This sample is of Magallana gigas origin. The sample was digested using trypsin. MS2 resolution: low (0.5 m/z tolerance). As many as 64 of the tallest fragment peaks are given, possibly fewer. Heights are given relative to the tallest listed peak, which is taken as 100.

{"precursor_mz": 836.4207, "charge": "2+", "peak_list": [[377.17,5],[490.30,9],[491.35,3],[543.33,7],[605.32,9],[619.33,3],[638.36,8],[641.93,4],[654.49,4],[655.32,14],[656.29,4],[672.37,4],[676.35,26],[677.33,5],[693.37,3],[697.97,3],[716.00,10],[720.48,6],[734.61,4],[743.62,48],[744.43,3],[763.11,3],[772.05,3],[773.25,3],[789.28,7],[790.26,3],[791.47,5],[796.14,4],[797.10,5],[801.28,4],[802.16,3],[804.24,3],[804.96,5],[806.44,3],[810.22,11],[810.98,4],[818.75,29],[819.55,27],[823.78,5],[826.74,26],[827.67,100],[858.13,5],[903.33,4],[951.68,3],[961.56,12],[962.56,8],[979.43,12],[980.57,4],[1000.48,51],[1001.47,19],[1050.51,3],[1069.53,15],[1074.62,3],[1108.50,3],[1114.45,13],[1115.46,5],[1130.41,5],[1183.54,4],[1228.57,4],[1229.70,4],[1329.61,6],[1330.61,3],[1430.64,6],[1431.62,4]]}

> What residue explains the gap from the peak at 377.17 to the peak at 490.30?
The match is leucine or isoleucine (L/I): gap 113.13, residue mass 113.08.

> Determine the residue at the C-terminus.
R, arginine.

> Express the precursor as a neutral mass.
From (m/z − 1.00728) × 2 we get 1670.827 Da.

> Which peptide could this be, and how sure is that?
QLTTNNPNIADLSDR
Estimated confidence: secure, 99%

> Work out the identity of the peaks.
y3 377.17
y4 490.30
y5 605.32
y6 676.35
y9 1000.48
y10 1114.45
y11 1228.57
y12 1329.61
y13 1430.64
y13^2 716.00
b6 672.37
b6-NH3 655.32
b9-NH3 979.43
b10-NH3 1050.51
prec-H2O^2 827.67
y4 13C 491.35
b6-NH3 13C 656.29
y6 13C 677.33
b9-NH3 13C 980.57
y9 13C 1001.47
y10 13C 1115.46
y12 13C 1330.61
y13 13C 1431.62

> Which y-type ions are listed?
y3, y4, y5, y6, y9, y10, y11, y12 and y13.

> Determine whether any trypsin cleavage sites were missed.
No, none.

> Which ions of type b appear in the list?
b6.

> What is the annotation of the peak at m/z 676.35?
The ion y6 gives the peak at m/z 676.35; it corresponds to the last 6 residues (ADLSDR), charge 1+.